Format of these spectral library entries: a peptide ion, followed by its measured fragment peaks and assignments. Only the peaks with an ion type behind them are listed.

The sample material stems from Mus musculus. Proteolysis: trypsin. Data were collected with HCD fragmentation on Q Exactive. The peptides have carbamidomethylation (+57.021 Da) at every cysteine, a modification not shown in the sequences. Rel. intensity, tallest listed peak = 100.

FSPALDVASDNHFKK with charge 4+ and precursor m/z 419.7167
120.081 / 47 [Imm-F], 129.102 / 44 [y1-H2O], 130.086 / 26 [y1-NH3], 131.081 / 7 [int(AS-CO)]
141.102 / 25 [int(PA-CO)], 143.118 / 11 [int(VA-CO)], 147.113 / 35 [y1], 159.076 / 8 [int(AS)]
169.097 / 53 [int(PA)], 171.113 / 9 [int(VA)], 187.108 / 58 [int(DV-CO)], 207.113 / 20 [a2]
215.103 / 15 [int(DV)], 229.118 / 9 [int(LD)], 235.106 / 15 [b2], 256.129 / 17 [int(SPA)]
275.207 / 14 [y2], 276.171 / 9 [int(FK)], 282.181 / 17 [int(PAL)], 285.133 / 7 [int(HF)]
314.150 / 17 [b3-H2O], 332.161 / 7 [b3], 337.192 / 13 [y5++], 367.137 / 7 [int(DNH)]
375.201 / 16 [a4], 394.706 / 11 [y6++], 397.208 / 99 [int(PALD)], 403.197 / 44 [b4]
422.276 / 13 [y3], 429.216 / 11 [y7-H2O++], 429.712 / 13 [y7-NH3++], 438.222 / 56 [y7++]
454.168 / 13 [int(SDNH)], 464.735 / 18 [y8-H2O++], 465.231 / 21 [y8-NH3++], 473.740 / 100 [y8++]
516.279 / 13 [b5], 523.275 / 14 [y9++], 559.334 / 8 [y4], 580.785 / 11 [y10++]
631.309 / 15 [b6], 673.380 / 11 [y5], 788.404 / 13 [y6], 875.435 / 27 [y7]
946.473 / 20 [y8]
Probability: 99%